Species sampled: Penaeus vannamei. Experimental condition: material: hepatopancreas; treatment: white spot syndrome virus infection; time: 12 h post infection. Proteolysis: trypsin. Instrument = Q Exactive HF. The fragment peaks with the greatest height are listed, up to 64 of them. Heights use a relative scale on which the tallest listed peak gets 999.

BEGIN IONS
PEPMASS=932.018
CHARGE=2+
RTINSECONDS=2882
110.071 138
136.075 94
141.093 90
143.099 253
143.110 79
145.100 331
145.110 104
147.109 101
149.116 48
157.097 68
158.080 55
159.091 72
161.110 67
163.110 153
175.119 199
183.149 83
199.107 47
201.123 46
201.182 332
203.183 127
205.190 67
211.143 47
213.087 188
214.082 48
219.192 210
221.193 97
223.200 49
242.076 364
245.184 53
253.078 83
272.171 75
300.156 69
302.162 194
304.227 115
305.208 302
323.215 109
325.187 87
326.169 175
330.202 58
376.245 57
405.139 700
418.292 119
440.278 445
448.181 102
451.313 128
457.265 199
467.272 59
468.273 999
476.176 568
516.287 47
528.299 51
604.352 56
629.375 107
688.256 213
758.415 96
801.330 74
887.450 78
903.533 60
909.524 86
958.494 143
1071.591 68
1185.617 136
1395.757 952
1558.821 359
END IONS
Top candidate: [iTRAQ8plex]-YPINLAEEINVQR
Probability correct: 0.99
Mods: an iTRAQ 8-plex tag on the N-terminus; Theoretical neutral mass: 1862.0205 Da; Share of listed intensity explained: 32%; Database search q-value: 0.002
Matched peaks: 136.08 [immonium Y], 175.12 [y1+], 325.19 [int PIN], 440.28 [a1+], 468.27 [b1+], 516.29 [y4+], 629.38 [y5+], 758.42 [y6+], 887.45 [y7+], 958.49 [y8+], 1071.59 [y9+], 1185.62 [y10+], 1395.76 [y12+]